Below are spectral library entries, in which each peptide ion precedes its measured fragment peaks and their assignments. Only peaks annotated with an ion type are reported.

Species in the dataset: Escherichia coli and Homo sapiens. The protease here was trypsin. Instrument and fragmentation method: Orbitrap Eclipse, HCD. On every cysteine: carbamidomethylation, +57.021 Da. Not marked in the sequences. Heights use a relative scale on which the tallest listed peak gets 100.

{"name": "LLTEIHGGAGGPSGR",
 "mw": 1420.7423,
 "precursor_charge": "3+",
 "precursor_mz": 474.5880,
 "ms2": [[715.35,100,"y9+"],[426.71,75,"y10++"],[199.18,56,"a2+"],[110.07,52,"immonium H"],[598.29,43,"y13++"],[852.41,36,"y10+"],[175.12,26,"y1+"],[658.33,23,"y8+"],[231.10,17,"int TE"],[483.25,16,"y11++"],[654.84,15,"y14++"],[530.27,14,"y6+"],[227.18,13,"b2+"],[251.15,9,"int IH"],[195.09,8,"int HG"],[215.14,8,"int LT"],[481.24,8,"int TEIH"],[203.10,7,"int TE-CO"],[197.13,7,"int LT-H2O"],[645.83,6,"y14-H2O++"],[965.49,6,"y11+"]]}
Match confidence: secure

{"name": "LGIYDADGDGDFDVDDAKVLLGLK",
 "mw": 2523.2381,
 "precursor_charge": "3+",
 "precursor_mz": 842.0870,
 "ms2": [[1121.53,100,"y21++ isotope"],[982.49,74,"y19++ isotope"],[946.47,69,"y18++"],[1071.64,66,"y10+"],[888.95,66,"y17++"],[1039.50,66,"y20++"],[1121.03,65,"y21++"],[284.20,64,"b3+"],[136.08,63,"immonium Y"],[981.99,51,"y19++"],[317.22,51,"y3+"],[802.93,49,"y15++"],[120.08,48,"immonium F"],[1285.73,44,"y12+"],[129.10,38,"y1-H2O+"],[1170.71,37,"y11+"],[279.10,36,"int YD"],[543.39,33,"y5+"],[171.11,32,"b2+"],[430.30,31,"y4+"],[1432.80,31,"y13+"],[956.61,27,"y9+"],[147.11,26,"y1+"],[642.45,25,"y6+"],[227.18,23,"int LL"],[199.18,23,"int LL-CO"],[716.91,19,"y13++"],[143.12,17,"a2+"],[585.86,15,"y11++"],[449.20,14,"int GIYD"],[465.16,14,"int YDAD"],[251.10,14,"int YD-CO"],[860.44,14,"y16++"],[770.55,14,"y7+"],[130.09,13,"y1-NH3+"],[334.18,13,"int GIY"]]}
Match confidence: secure

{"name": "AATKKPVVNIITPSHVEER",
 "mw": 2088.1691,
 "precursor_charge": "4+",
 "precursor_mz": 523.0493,
 "ms2": [[853.42,100,"y7+"],[427.21,85,"y7++"],[477.74,64,"y8++"],[954.46,45,"y8+"],[532.27,36,"y4+"],[175.12,33,"y1+"],[1067.55,26,"y9+"],[335.17,25,"y5++"],[115.09,24,"a2+"],[110.07,22,"immonium H"],[143.08,22,"b2+"],[534.28,22,"y9++"],[304.16,21,"y2+"],[433.20,21,"y3+"],[756.36,19,"y6+"],[669.33,17,"y5+"]]}
Match confidence: secure